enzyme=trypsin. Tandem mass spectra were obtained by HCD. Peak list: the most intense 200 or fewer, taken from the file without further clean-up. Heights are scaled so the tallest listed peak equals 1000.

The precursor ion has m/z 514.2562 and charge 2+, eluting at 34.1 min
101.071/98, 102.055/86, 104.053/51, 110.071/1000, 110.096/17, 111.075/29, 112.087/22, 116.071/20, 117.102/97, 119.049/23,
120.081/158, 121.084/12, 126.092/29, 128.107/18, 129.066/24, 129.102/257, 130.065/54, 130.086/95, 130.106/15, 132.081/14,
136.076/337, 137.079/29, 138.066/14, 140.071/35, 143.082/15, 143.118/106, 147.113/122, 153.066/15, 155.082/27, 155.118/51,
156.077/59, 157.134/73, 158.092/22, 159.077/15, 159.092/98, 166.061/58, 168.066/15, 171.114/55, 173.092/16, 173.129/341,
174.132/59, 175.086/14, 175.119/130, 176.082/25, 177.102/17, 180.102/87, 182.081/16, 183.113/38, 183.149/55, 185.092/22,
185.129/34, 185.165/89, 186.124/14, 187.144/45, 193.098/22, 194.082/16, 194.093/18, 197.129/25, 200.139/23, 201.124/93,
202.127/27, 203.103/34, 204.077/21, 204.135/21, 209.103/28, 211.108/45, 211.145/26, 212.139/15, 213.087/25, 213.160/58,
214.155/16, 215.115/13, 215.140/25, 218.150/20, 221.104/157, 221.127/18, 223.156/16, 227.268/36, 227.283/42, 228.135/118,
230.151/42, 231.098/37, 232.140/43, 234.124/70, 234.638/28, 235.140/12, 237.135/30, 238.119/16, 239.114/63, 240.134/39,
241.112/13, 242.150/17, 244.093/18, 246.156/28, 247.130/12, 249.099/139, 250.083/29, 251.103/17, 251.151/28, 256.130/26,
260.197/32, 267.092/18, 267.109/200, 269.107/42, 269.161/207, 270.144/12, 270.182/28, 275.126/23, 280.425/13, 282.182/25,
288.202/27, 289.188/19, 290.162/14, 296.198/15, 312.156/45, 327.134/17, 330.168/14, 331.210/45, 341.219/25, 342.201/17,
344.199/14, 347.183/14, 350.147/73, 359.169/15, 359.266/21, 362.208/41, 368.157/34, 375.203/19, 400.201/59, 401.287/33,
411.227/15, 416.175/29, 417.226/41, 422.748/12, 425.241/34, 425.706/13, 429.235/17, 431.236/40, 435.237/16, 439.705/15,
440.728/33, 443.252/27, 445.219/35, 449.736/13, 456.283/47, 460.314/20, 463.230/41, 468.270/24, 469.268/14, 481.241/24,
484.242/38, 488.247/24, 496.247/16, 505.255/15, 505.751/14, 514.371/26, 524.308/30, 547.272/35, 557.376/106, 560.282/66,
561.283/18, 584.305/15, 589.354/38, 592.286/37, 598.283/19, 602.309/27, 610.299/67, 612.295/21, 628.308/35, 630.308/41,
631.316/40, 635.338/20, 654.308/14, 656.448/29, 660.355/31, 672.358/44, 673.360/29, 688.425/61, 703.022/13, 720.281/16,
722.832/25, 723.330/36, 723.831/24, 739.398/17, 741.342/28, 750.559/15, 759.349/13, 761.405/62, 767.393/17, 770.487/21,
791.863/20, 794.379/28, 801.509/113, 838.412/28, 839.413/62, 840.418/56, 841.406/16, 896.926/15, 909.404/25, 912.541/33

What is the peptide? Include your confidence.
EHTLFMHL
Assignment confidence: confident

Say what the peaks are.
mz,ion
110.071,imm(H)
269.161,y2
267.109,b2
120.081,imm(F)
249.099,b2-H2O
102.055,a1
350.147,b3-H2O
610.299,b5-H2O
239.114,a2
761.405,y6
400.201,y3
104.053,imm(M)
362.208,internal TLF
463.230,b4-H2O
628.308,b5
547.272,y4
368.157,b3
440.728,y7-H2O^2
660.355,y5
416.175,internal FMH
111.075,imm(H) iso1
741.342,b6-H2O
251.151,y2-H2O
481.241,b4
439.705,b7-H2O^2
505.255,precursor-H2O^2
344.199,internal TLF-H2O
449.736,y7^2
759.349,b6
121.084,imm(F) iso1